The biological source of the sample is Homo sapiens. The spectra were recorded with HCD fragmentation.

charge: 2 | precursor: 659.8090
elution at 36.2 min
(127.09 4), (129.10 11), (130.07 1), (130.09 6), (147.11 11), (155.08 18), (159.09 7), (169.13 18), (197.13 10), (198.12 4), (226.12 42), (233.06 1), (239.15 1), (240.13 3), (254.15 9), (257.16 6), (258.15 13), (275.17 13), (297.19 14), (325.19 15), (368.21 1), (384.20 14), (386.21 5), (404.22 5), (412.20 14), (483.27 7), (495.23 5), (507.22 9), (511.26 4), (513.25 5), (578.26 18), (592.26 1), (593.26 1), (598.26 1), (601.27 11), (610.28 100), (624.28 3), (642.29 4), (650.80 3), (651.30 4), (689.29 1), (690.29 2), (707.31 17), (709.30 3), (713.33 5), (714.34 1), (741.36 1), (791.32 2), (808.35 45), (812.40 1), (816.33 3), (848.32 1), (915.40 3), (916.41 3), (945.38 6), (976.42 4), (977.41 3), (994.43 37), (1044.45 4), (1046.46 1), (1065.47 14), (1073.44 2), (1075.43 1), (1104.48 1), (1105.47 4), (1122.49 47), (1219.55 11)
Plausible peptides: {"VPGAWTEINGQM[+15.9949]": 0.99}
Modifications: oxidation on M12; Mass error: +0.8 ppm; Protein: Mitochondrial 10-formyltetrahydrofolate dehydrogenase (ALDH1L2, Q3SY69); Residues: 252-263; Precursor neutral mass: 1317.603 Da; Residues the ladder does not order: I8-M12
Matched peaks: 578.26 y5+ | 707.31 y6+ | 808.35 y7+ | 994.43 y8+ | 1065.47 y9+ | 1122.49 y10+ | 1219.55 y11+ | 197.13 b2+ | 254.15 b3+ | 325.19 b4+ | 511.26 b5+ | 741.36 b7+ | 689.29 y6-H2O+ | 791.32 y7-NH3+ | 976.42 y8-H2O+ | 977.41 y8-NH3+ | 1104.48 y10-H2O+ | 1105.47 y10-NH3+ | 169.13 a2+ | 297.19 a4+ | 483.27 a5+ | 650.80 precursor-H2O++ | 651.30 precursor-NH3++ | 127.09 internal PG-CO | 155.08 internal PG | 226.12 internal PGA | 412.20 internal PGAW | 513.25 internal PGAWT | 642.29 internal PGAWTE | 159.09 imm. W